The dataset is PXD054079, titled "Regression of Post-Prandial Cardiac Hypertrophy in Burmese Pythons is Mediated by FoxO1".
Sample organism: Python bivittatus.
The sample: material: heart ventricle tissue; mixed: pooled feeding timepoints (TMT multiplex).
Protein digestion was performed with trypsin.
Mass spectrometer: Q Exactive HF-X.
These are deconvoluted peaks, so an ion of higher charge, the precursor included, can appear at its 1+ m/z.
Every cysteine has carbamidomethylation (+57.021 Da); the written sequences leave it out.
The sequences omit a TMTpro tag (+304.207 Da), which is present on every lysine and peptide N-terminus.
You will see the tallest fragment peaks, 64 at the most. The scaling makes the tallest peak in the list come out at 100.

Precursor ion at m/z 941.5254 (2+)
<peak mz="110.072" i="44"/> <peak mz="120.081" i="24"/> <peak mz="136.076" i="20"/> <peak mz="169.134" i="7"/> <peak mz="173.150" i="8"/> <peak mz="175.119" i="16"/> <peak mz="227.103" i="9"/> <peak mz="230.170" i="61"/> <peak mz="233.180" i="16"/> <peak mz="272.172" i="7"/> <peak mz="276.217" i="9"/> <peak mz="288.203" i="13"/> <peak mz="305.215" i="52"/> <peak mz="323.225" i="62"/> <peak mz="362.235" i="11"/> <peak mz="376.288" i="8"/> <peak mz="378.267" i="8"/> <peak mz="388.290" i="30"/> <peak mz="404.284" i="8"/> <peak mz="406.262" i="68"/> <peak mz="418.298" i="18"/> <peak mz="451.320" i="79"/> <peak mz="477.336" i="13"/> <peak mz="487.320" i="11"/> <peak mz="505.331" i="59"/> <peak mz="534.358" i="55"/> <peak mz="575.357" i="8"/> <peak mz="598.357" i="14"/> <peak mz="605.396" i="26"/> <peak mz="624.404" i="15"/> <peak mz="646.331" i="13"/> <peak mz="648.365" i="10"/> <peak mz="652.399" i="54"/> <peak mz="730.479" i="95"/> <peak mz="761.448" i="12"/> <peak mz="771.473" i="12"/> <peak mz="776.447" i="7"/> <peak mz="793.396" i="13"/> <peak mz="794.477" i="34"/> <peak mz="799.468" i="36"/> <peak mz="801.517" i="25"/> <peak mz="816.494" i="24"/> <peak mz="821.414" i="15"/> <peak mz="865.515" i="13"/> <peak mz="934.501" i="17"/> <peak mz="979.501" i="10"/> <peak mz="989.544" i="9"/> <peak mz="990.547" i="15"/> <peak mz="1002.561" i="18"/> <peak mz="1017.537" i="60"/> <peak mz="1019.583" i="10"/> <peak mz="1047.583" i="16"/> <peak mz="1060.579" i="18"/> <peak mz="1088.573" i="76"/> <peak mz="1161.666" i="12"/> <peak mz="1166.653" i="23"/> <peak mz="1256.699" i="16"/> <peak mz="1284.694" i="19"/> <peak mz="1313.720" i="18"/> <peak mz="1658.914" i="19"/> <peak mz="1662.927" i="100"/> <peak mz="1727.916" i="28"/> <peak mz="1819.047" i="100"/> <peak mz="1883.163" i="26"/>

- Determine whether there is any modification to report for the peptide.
  Yes, specifically dioxidation on W5 and oxidation on M9.

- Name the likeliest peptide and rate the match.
    TVFFW[+31.9898]APVM[+15.9949]K	90%

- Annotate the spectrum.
  y4-CH4SO 730.479, y1 451.320, b6 1088.573, b1 406.262, b5 1017.537, b2 505.331, y2-CH4SO 534.358, b3 652.399, whole tag 305.215, b4 799.468, y4 794.477, y5-CH4SO 801.517, Imm-F 120.081, y7-CH4SO 1166.653, b8 1284.694, y8-CH4SO 1313.720, a6 1060.579, a8 1256.699, a3 624.404, y2 598.357, y5 865.515, a2 477.336, a4 771.473, b2-H2O 487.320, y6-CH4SO 1019.583, a5 989.544, a1 378.267